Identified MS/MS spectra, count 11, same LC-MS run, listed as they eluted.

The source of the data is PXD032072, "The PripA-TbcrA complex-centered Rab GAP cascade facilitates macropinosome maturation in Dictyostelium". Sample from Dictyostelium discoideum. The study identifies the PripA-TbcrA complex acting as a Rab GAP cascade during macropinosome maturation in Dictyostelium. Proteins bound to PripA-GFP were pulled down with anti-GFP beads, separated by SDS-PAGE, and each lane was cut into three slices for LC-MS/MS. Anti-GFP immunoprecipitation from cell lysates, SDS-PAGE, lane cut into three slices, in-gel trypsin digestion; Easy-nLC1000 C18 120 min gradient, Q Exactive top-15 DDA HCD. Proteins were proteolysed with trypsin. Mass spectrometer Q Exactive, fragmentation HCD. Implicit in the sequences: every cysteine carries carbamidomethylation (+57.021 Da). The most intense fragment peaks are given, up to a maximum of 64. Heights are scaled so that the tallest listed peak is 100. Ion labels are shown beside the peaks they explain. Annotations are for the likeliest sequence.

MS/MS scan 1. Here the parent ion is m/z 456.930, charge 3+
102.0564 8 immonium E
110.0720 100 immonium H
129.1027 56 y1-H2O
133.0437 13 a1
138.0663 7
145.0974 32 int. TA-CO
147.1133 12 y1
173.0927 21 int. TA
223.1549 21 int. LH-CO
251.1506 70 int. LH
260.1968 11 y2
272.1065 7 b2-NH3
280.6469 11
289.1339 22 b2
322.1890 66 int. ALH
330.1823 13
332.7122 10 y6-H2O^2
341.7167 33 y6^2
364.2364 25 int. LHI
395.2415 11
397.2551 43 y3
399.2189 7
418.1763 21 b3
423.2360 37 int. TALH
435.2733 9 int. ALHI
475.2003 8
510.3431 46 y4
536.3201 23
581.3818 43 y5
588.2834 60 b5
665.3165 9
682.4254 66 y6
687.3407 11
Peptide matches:
1) CKELGVTALHIK - high
Explained intensity: 89%
Protein match: Small ribosomal subunit protein uS11 (rps14, Q54EG3)
Position in protein: 86-97
Neutral mass: 1367.768 Da

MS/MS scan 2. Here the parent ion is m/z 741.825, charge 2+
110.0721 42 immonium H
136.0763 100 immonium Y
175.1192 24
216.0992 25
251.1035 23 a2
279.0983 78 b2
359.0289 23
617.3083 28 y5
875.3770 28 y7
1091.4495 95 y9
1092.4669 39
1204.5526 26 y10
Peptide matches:
1) YDISEEEGFHEK - fairly high
Explained intensity: 79%
Protein match: Thioredoxin domain-containing protein (DDB_G0284939, Q54NX3)
Position in protein: 76-87
Neutral mass: 1481.635 Da

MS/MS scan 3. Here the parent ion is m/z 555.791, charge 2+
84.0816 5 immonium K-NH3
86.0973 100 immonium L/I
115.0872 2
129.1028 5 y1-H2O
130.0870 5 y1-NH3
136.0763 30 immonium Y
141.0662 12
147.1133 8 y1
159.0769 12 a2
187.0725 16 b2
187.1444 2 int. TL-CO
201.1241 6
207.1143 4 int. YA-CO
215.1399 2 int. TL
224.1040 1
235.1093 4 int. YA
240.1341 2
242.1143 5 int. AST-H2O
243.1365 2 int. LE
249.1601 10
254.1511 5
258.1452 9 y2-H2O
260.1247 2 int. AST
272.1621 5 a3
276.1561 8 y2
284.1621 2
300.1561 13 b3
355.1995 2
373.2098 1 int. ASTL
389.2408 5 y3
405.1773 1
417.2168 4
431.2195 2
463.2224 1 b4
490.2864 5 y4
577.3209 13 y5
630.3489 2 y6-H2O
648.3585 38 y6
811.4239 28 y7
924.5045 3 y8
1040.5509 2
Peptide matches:
1) ADLYASTLEK - high
Explained intensity: 87%
Protein match: 60S acidic ribosomal protein P1 beta (rplp1B, Q54JK3)
Position in protein: 39-48
Neutral mass: 1109.567 Da

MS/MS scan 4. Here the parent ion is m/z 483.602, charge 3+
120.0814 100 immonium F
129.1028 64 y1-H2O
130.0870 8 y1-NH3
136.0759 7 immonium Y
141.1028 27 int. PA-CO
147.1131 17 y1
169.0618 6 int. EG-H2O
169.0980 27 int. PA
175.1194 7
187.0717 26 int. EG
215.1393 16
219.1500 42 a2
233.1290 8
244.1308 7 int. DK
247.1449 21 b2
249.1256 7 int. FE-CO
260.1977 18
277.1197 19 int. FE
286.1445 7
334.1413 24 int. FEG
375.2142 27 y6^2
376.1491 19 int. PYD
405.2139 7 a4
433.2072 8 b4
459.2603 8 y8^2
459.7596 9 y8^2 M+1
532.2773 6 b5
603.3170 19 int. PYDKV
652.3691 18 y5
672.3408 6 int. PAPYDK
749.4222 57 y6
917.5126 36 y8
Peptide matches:
1) VFEGVPAPYDKVK - high
Explained intensity: 92%
Protein match: Large ribosomal subunit protein uL13 (rpl13a, Q553M7)
Position in protein: 104-116
Neutral mass: 1447.784 Da

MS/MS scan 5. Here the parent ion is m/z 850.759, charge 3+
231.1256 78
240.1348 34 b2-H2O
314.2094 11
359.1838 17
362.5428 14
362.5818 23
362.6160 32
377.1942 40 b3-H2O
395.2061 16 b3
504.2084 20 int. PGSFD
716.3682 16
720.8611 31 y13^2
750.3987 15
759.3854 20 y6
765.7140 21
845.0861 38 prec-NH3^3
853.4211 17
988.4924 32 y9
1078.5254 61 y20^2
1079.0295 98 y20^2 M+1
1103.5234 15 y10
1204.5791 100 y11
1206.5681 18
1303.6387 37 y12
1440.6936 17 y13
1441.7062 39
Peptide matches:
1) EKHPGSFDIVHVTDTAGHQFATR - fairly high
Explained intensity: 65%
Protein match: Small ribosomal subunit protein eS4 (rps4, P51405)
Position in protein: 199-221
Neutral mass: 2549.255 Da

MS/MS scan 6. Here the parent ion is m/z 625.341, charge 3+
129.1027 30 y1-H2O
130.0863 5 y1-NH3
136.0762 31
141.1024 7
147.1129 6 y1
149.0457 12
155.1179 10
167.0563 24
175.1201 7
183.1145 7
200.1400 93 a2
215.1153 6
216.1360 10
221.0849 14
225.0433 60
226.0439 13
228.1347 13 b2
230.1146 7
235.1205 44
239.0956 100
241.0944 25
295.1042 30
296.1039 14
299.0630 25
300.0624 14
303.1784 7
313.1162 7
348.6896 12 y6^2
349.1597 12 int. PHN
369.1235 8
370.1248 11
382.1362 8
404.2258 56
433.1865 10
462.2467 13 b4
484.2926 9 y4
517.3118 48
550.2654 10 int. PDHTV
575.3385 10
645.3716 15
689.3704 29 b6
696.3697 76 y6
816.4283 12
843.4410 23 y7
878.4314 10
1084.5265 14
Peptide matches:
1) NIPHNILTQFPDHTVK - fairly high
Explained intensity: 33%
Protein match: Large ribosomal subunit protein uL30m (DDB_G0290147, Q54GH8)
Position in protein: 21-36
Neutral mass: 1873.001 Da
Likely co-fragmented peptide: SKAEAESLYQSKYEELQITAGR, charge 4, m/z 626.07; its peaks: y1 175.12, b2 216.14, y3 303.18, y4 404.23, y5 517.31, y6 645.37

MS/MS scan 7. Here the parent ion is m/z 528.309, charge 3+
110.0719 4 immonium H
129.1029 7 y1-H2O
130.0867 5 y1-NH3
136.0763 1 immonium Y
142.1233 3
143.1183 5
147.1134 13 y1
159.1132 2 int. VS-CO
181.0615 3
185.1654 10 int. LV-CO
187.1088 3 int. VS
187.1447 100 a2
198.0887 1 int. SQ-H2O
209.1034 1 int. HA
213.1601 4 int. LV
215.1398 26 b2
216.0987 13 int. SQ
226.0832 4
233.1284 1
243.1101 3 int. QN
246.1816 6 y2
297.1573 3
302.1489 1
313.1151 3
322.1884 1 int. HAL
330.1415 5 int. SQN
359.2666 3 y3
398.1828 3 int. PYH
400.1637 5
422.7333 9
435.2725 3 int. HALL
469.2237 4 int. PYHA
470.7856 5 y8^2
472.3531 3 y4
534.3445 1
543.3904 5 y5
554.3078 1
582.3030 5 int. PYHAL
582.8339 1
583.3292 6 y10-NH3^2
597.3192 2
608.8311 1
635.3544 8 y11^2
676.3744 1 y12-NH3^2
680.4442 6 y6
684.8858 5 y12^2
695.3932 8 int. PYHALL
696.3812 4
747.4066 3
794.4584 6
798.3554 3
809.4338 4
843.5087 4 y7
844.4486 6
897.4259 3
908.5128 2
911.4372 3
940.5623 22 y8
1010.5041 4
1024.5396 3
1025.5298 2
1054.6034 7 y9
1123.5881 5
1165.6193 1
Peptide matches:
1) TLVSQNPYHALLVK - high
Explained intensity: 77%
Protein match: Large ribosomal subunit protein eL18 (rpl18, Q54VZ4)
Position in protein: 17-30
Neutral mass: 1581.905 Da

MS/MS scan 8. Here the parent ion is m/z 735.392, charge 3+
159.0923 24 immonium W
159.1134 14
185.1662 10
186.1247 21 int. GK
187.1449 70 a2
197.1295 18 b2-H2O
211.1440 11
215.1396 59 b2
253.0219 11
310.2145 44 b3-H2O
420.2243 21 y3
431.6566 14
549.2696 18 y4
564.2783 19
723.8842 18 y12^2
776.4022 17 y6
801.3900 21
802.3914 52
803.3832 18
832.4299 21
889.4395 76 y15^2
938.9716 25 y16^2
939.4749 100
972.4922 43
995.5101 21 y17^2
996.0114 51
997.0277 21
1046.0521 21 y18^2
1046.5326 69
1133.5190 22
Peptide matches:
1) LTLVDSEGKKEDINIESWK - fairly high
Explained intensity: 48%
Protein match: Selenoprotein F (sep15, Q55FV9)
Position in protein: 134-152
Neutral mass: 2203.154 Da

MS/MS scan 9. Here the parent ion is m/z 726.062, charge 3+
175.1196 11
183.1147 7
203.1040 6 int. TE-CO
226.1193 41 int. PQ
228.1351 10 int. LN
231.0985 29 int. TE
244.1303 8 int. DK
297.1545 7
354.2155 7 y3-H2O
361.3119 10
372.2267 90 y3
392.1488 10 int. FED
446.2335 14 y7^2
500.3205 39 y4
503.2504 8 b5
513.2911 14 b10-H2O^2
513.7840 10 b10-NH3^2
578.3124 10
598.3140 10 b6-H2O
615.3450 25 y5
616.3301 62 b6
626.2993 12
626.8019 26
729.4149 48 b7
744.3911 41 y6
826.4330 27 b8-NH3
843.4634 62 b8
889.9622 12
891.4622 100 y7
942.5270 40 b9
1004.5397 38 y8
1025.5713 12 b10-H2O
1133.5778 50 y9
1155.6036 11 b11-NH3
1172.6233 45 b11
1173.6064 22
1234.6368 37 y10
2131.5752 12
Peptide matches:
1) KSTGEILNVTEIFEDKPQK - high
Explained intensity: 87%
Protein match: Large ribosomal subunit protein eL20 (rpl18a, Q54MK8)
Position in protein: 52-70
Neutral mass: 2175.164 Da

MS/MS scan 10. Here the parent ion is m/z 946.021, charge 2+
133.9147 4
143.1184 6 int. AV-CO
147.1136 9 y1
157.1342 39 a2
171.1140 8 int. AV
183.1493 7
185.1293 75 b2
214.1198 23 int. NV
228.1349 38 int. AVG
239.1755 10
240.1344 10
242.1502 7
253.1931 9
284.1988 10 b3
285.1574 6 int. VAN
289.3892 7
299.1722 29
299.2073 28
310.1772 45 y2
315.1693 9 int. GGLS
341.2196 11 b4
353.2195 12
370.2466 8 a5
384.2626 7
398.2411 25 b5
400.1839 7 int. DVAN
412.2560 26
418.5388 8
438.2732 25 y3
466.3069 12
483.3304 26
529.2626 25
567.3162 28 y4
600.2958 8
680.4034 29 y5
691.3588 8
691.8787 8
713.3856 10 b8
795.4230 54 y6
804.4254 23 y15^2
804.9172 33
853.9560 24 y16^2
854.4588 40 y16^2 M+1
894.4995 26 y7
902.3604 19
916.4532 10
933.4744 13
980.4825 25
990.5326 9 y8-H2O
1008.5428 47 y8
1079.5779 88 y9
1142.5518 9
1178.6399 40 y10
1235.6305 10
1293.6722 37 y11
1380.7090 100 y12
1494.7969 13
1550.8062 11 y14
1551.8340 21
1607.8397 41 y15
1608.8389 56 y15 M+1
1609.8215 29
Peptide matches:
1) LAVGGLSDVANVDLEKYK - high
Explained intensity: 70%
Protein match: Protein pkiA (pkiA, Q23921)
Position in protein: 56-73
Neutral mass: 1890.027 Da

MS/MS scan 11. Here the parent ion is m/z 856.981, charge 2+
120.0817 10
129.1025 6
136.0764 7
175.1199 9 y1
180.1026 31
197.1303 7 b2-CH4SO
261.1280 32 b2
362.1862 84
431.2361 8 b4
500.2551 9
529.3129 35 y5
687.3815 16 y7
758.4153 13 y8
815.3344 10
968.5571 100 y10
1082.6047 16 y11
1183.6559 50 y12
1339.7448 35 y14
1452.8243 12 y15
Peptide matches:
1) LM[Oxidation]IGVTNPLASAPGSIR - high
Explained intensity: 68%
Protein match: Nucleoside diphosphate kinase, cytosolic (ndkC-1, P22887)
Position in protein: 93-109
Neutral mass: 1711.947 Da